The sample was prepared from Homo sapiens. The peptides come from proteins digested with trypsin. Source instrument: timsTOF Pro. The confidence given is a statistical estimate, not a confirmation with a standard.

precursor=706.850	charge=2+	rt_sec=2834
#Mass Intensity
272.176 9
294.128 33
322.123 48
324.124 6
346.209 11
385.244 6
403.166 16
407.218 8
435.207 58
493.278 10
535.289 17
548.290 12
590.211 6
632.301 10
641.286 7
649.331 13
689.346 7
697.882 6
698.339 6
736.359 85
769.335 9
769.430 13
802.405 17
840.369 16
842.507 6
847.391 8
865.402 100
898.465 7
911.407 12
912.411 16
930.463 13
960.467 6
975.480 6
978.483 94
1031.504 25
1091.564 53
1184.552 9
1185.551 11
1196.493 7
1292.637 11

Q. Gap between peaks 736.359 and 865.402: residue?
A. The gap amounts to 129.043; the matching residue is glutamate (E) at residue mass 129.043.

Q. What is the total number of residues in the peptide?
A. 12 residues long.

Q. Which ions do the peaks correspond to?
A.
y(5): 535.289
y(6): 649.331
y(7): 736.359
y(8): 865.402
y(9): 978.483
y(10): 1091.564
b(2): 322.123
b(3): 435.207
b(4): 548.290
y(6)-NH3: 632.301
y(8)-H2O: 847.391
y(9)-H2O: 960.467
a(2): 294.128
p-NH3^2+: 698.339

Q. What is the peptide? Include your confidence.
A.
1) C(+71.04)FLLESNSSSVR (confidence 99%)
Further peaks fit a co-eluting peptide: LNDGNEYLFQAK/2 at m/z 706.35, with y(3) 346.209, y(4) 493.278, y(6) 769.430, y(7) 898.465, y(10) 1184.552